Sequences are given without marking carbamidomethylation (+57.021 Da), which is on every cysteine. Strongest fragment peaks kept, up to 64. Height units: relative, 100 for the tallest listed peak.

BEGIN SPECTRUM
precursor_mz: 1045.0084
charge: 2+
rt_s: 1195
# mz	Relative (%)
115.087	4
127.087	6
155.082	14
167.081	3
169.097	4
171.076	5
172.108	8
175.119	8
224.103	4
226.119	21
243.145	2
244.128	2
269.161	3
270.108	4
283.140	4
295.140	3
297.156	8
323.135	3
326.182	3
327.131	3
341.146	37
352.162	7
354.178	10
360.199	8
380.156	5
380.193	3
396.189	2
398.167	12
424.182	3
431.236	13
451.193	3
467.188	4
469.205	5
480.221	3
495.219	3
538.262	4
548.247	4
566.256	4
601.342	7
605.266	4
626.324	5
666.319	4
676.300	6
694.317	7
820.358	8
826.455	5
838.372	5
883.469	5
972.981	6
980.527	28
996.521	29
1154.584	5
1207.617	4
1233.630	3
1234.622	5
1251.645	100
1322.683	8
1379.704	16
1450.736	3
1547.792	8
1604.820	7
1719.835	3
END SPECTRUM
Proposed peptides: {"GSPGADGPAGAPGTPGPQGISGQR": "99%"}
Modified residues: none; Formula: C86H137N29O32; Calculated mass: 2087.9984 Da; Error: +1.8 ppm; Explained intensity: 68%; Bonds covered: 12 of 23; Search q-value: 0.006; Measured neutral mass: 2088.002 Da; Stretches of unproven order: G1-S2, P3-A5, G13-T14, P15-S21, G22-Q23
Interpreted peaks: 175.119 is y1 +R, 360.199 is y3 +GQ, 996.521 is y10, 1154.584 is y12 +GT, 1251.645 is y13 +P, 626.324 is y13^2, 1322.683 is y14 +A, 1379.704 is y15 +G, 1450.736 is y16 +A, 1547.792 is y17 +P, 1604.820 is y18 +G, 1719.835 is y19 +D, 972.981 is y22^2 +PGA, 838.372 is b11, 1233.630 is y13-H2O, 1234.622 is y13-NH3, 224.103 is b3-H2O, 352.162 is b5-H2O, 467.188 is b6-H2O, 820.358 is b11-H2O, 127.087 is internal PG-CO, 155.082 is internal PG, 169.097 is internal PA, 226.119 is internal PQ, 270.108 is internal DGP, 283.140 is internal GPQ, 297.156 is internal PAGA, 341.146 is internal PGAD, 380.193 is internal PGPQ, 398.167 is internal PGADG, 495.219 is internal PGADGP

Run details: Protease for the digest: trypsin. Instrument of acquisition: Q Exactive.